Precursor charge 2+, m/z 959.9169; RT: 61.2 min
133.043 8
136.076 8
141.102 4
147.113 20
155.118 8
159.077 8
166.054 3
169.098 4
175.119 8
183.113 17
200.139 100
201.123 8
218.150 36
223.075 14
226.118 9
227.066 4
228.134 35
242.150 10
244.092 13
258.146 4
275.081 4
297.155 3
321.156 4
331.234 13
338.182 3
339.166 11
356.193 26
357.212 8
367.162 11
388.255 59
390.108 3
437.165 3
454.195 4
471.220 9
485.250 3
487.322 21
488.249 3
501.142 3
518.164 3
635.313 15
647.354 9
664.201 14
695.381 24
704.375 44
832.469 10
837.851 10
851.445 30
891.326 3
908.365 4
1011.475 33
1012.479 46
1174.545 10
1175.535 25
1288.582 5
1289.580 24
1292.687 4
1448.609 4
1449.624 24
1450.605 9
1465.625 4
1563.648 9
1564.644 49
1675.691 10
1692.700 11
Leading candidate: NLQDC[+57.0215]NYC[+57.0215]FGC[+57.0215]VGLAK
Assignment confidence: almost certain, 99%
Mass error: +1.1 ppm
From protein: Caib/baif family protein (MXAN_1990, Q1DAU9)
Organism: Myxococcus xanthus
Order not fixed by the main ion series: N1-L2
Assigned peaks: 147.113 -> y1 | 218.150 -> y2 | 331.234 -> y3 | 388.255 -> y4 | 487.322 -> y5 | 647.354 -> y6 | 704.375 -> y7 | 851.445 -> y8 | 1011.475 -> y9 | 1174.545 -> y10 | 1288.582 -> y11 | 1448.609 -> y12 | 1563.648 -> y13 | 228.134 -> b2 | 356.193 -> b3 | 471.220 -> b4 | 908.365 -> b7 | 201.123 -> y2-NH3 | 338.182 -> b3-H2O | 339.166 -> b3-NH3 | 454.195 -> b4-NH3 | 891.326 -> b7-NH3 | 200.139 -> a2 | 242.150 -> internal-LQ | 244.092 -> internal-QD | 275.081 -> internal-C[+57.0215]N | 390.108 -> internal-DC[+57.0215]N | 518.164 -> internal-QDC[+57.0215]N | 133.043 -> imm(C(cam)) | 136.076 -> imm(Y)

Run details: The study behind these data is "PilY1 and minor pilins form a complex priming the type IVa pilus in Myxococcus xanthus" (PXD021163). This one is from Myxococcus xanthus DK 1622. Recorded for this sample: strain: DK1622 derivative. Proteolysis was carried out with trypsin. Instrument used: Q Exactive.